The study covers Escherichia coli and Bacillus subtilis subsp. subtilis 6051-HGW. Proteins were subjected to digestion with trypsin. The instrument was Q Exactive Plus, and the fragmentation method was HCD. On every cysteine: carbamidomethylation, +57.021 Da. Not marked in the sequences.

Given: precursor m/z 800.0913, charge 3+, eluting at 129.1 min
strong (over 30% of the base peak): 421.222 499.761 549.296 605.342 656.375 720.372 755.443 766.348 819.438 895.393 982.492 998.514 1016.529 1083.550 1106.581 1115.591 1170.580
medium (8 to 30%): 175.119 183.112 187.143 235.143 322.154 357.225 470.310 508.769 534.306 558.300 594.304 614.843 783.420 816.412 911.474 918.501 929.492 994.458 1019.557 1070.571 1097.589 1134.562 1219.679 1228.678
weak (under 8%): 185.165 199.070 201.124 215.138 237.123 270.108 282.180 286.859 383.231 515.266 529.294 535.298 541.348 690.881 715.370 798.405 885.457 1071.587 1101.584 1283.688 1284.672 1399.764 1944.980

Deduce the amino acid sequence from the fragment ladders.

Given a precursor m/z of 800.0913 and a charge of 3+, the neutral mass equals 2397.252 Da.

y series, read from the C-terminus, starting from water plus a proton (19.018):
y1 175.119: +156.101 = R
y2 322.154: +147.035 = M(+15.99)
y3 421.222: +99.068 = V
y4 534.306: +113.084 = L/I
y5 605.342: +71.036 = A
y6 720.372: +115.030 = D
y7 819.438: +99.066 = V
y8 982.492: +163.054 = Y
y9 1083.550: +101.058 = T
y10 1170.580: +87.030 = S
Remainder from the last y ion to MH+: 1227.68 = residues left unassigned

b series, reading in from the N-terminus, initial value a proton (1.007):
b? 529.294: +528.287 = residues left unassigned
b? 715.370: +186.076 = perhaps W, or A + D, or E + G (order unknown)
b? 816.412: +101.042 = T
b? 929.492: +113.080 = L/I
b? 1016.529: +87.037 = S
b? 1115.591: +99.062 = V
b? 1228.678: +113.087 = L/I

That gives (528.287 Da)(186.076 Da)TLSVLSTYVDALVM(ox)R; these steps do not settle the rest. Leu and Ile weigh the same, so both are written L.

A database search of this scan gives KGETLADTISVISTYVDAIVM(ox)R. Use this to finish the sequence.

Gap 528.287 -> KGETL (528.291)
Gap 186.076 -> AD (186.064)
Total: 2397.246 Da calculated, 2397.252 Da from the precursor.

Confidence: 0.99
Explained peaks:
175.119	y1
322.154	y2
421.222	y3
534.306	y4
605.342	y5
720.372	y6
819.438	y7
982.492	y8
1083.550	y9
1170.580	y10
529.294	b5
715.370	b7
816.412	b8
929.492	b9
1016.529	b10
508.769	b10^2
1115.591	b11
558.300	b11^2
1228.678	b12
614.843	b12^2
357.225	y3-64
470.310	y4-64
541.348	y5-64
656.375	y6-64
755.443	y7-64
918.501	y8-64
1019.557	y9-64
1106.581	y10-64
783.420	y14-17^2
798.405	b8-18
911.474	b9-18
998.514	b10-18
499.761	b10-18^2
1097.589	b11-18
549.296	b11-18^2
183.112	int. IS-18
187.143	int. TL-28
201.124	int. IS
215.138	int. TL